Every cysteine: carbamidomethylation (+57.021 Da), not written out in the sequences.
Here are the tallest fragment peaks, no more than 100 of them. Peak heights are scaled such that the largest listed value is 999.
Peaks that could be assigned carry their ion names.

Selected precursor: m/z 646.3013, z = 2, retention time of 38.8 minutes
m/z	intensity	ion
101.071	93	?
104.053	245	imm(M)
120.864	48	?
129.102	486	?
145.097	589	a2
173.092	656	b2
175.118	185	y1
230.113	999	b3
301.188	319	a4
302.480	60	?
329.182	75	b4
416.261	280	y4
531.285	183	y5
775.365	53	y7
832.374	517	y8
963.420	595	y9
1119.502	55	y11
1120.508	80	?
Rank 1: TAGVMGEDDAVAR
Confidence: almost certain
Chemical formula: C51H86N16O21S | Monoisotopic mass: 1290.5874 Da | Precursor error: +0.5 ppm | Bonds covered: 8 of 12 | Precursor neutral mass: 1290.588 Da

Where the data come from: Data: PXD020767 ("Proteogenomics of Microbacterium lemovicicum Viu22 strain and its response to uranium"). The sample was obtained from Microbacterium sp. LEw-1055. Sample conditions: strain: Viu22. Digest: trypsin. Source instrument: Q Exactive HF.